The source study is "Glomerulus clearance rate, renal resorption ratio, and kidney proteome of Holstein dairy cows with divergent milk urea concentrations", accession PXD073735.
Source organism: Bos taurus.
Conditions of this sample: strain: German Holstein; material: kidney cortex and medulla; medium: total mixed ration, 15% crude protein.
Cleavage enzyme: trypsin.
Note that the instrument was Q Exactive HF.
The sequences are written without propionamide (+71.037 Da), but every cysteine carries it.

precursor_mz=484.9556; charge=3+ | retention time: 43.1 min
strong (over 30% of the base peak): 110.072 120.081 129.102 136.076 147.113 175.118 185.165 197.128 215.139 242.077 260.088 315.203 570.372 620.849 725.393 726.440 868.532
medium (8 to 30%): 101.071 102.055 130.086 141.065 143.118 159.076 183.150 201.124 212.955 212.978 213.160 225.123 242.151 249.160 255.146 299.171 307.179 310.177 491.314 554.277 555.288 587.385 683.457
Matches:
* VLSGDLGQLPAKVR, 90%
Molecular formula: C64H113N19O19; Calculated monoisotopic mass: 1451.8460 Da; Explained intensity: 39%; Source protein: Phosphoenolpyruvate carboxykinase [GTP], mitochondrial (PCK2, F1MDS3); Residues: 32-45; Observed mass: 1451.845 Da; Order not fixed by the main ion series: V1-L2, S3-D5, G7-Q8, P10-V13
Marked peaks:
185.165	a2
570.372	y5
620.849	y12(2+)
175.118	y1
868.532	y8
260.088	int. SGD
242.077	int. SGD-H2O
213.160	b2
101.071	Q immonium
491.314	y9(2+)
683.457	y6
299.171	int. LGQ